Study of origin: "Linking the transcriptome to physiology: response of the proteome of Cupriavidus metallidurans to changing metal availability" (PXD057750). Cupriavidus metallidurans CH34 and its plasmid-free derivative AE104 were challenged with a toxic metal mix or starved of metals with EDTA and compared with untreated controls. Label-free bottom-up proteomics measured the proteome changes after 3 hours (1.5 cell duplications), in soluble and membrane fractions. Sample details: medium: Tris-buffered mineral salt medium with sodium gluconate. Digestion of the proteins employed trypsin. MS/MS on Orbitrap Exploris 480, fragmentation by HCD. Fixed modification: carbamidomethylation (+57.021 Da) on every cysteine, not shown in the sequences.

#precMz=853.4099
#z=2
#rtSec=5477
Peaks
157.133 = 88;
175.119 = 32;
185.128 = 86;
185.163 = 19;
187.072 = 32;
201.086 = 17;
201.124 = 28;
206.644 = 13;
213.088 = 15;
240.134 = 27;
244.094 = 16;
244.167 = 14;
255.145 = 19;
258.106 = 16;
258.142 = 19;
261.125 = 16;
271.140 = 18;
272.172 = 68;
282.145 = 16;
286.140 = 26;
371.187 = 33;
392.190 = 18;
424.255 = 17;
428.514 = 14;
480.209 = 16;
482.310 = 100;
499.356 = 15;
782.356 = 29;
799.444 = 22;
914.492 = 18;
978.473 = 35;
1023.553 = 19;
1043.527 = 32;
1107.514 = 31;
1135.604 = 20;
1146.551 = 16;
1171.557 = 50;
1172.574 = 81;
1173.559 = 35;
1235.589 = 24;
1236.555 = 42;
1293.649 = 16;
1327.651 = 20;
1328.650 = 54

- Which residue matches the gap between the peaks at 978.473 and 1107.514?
  The distance between the peaks is 129.041, which fits the residue mass of glutamate (E), 129.043.

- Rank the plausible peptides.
  ALEGVEEN[Deamidated]M[Oxidation]SFPLPR, probability 0.95

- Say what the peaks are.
  157.133 (a2) | 175.119 (y1) | 185.128 (b2) | 255.145 (y2-NH3) | 272.172 (y2) | 286.140 (EGV internal) | 482.310 (y4) | 799.444 (y7-CH4SO) | 978.473 (y8) | 1107.514 (y9) | 1236.555 (y10) | 1328.650 (y12-CH4SO)

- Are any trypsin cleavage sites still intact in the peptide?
  It has none.

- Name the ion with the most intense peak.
  Ion y4 is the peak at m/z 482.310: the last 4 residues (PLPR), charge 1+.

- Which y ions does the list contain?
  y1, y2, y4, y8, y9 and y10.

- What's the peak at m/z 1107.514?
  The identity of the m/z 1107.514 peak is y9: the last 9 residues (ENMSFPLPR), charge 1+.